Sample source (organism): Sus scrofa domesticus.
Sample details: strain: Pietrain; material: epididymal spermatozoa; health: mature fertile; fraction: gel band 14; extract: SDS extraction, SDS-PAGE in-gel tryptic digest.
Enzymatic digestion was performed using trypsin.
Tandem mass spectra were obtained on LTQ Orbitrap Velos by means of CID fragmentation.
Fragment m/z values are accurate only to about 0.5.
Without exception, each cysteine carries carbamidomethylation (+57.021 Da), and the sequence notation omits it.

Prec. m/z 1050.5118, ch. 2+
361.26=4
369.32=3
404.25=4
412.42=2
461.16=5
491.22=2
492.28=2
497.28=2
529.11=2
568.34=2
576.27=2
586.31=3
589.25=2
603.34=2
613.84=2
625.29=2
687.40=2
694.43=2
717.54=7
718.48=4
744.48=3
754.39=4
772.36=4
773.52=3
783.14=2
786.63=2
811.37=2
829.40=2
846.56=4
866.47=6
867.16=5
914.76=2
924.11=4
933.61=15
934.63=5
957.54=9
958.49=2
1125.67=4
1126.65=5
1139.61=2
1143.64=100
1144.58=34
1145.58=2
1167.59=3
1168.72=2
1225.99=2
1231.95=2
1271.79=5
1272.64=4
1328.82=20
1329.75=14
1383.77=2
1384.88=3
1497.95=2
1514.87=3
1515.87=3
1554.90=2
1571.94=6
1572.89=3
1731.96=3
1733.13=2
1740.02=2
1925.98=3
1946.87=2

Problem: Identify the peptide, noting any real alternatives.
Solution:
1. GPVDCGWGKPISENLESVR (99%)

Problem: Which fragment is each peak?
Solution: 361.26 = y3; 369.32 = b4; 568.34 = b6-H2O; 586.31 = b6; 717.54 = y6; 718.48 = y6 13C; 744.48 = a7; 754.39 = b7-H2O; 772.36 = b7; 773.52 = b7 13C; 829.40 = b8; 846.56 = y7; 866.47 = y15²⁺; 924.11 = y16²⁺; 933.61 = y8; 934.63 = y8 13C; 957.54 = b9; 958.49 = b9 13C; 1125.67 = y10-H2O; 1126.65 = y10-NH3; 1143.64 = y10; 1144.58 = y10 13C; 1167.59 = b11; 1168.72 = b11 13C; 1271.79 = y11; 1272.64 = y11 13C; 1328.82 = y12; 1329.75 = y12 13C; 1383.77 = b13; 1514.87 = y13; 1515.87 = y13 13C; 1554.90 = y14-NH3; 1571.94 = y14; 1572.89 = y14 13C; 1731.96 = y15; 1733.13 = y15 13C; 1925.98 = b18

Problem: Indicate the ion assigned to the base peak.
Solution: The m/z 1143.64 peak is y10, meaning the last 10 residues (PISENLESVR), charge 1+.

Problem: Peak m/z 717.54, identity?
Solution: Assignment for m/z 717.54: y6, i.e. the last 6 residues (NLESVR), charge 1+.

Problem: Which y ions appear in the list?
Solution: y3, y6, y7, y8, y10, y11, y12, y13, y14, y15 and y16.